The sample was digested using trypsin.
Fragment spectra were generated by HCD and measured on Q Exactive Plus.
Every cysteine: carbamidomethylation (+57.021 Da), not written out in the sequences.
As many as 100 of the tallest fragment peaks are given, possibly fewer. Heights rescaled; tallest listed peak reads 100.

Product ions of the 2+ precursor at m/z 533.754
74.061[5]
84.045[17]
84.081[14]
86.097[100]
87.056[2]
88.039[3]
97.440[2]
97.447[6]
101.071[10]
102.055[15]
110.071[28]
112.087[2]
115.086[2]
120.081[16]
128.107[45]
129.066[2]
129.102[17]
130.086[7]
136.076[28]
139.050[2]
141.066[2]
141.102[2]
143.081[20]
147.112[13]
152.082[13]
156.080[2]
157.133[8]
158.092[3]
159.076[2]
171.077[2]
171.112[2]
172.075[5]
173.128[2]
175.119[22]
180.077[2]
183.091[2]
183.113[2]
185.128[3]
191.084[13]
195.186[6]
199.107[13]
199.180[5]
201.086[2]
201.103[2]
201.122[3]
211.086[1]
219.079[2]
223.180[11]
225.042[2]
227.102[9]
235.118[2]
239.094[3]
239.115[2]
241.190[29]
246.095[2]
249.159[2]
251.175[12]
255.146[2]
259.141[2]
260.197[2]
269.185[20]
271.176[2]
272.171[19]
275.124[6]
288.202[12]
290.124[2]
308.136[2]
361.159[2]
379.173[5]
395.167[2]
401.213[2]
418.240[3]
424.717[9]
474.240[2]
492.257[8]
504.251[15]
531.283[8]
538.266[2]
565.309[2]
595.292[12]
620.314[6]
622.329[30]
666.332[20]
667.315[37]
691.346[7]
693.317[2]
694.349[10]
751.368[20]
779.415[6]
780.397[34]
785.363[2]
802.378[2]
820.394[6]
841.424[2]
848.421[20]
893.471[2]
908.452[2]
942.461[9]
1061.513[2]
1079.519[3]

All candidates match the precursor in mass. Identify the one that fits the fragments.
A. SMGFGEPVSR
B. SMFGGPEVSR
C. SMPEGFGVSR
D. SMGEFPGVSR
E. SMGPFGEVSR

Choice C (SMPEGFGVSR). The counts of b and y ions that match are 4 for A, 4 for B, 8 for C, 5 for D and 5 for E.

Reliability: 0.99
Fragment annotation:
  622.329 y6
  175.119 y1
  848.421 y8
  751.368 y7
  84.045 immonium E-H2O
  120.081 immonium F
  102.055 immonium E
  191.084 a2
  424.717 y8(2+)
  158.092 y1-NH3
  418.240 y4
  219.079 b2
  565.309 y5
  112.087 immonium R-NH3
  401.213 y4-NH3